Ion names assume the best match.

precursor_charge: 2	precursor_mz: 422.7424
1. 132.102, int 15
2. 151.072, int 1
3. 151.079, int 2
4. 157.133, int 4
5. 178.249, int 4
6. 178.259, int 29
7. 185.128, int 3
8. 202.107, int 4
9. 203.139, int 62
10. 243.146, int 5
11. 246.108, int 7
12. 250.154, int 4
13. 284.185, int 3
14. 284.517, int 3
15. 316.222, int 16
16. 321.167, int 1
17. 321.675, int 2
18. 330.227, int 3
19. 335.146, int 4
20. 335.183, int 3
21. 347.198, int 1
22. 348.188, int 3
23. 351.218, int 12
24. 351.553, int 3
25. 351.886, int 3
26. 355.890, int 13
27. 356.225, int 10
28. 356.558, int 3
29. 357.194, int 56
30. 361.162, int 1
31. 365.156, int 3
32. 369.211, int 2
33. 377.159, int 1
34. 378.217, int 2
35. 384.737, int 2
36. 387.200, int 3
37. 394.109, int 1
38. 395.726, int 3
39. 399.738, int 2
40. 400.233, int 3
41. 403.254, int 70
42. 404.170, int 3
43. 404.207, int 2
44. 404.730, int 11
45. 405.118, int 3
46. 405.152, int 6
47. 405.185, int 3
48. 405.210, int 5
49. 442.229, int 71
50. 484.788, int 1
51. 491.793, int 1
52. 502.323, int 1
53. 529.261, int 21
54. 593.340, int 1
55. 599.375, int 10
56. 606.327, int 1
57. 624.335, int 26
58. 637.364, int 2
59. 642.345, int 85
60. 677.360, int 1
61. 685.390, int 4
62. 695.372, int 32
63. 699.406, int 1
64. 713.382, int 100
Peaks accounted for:
132.102 y1 +L
203.139 y2 +A
316.222 y3 +I
403.254 y4 +S
502.323 y5 +V
599.375 y6 +P
246.108 b3 +TGS
442.229 b5 +PV
529.261 b6 +S
642.345 b7 +I
713.382 b8 +A
185.128 y2-H2O
624.335 b7-H2O
695.372 b8-H2O
685.390 a8
Candidate peptides:
* TGSPVSIAL | 99%
Modified residues: none
Molecular formula: C37H65N9O13
Intensity explained: 68%
Order not fixed by the main ion series: T1-S3

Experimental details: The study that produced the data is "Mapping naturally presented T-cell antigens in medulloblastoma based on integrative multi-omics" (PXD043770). The sample analysed here came from Homo sapiens. Sample details: material: brain tumor tissue; clinical group: medulloblastoma; extract: HLA class I immunoprecipitation (W6/32). No enzymatic digestion preceded the measurement of these peptides. Instrument used: Orbitrap Fusion Lumos. Fragmentation used: CID.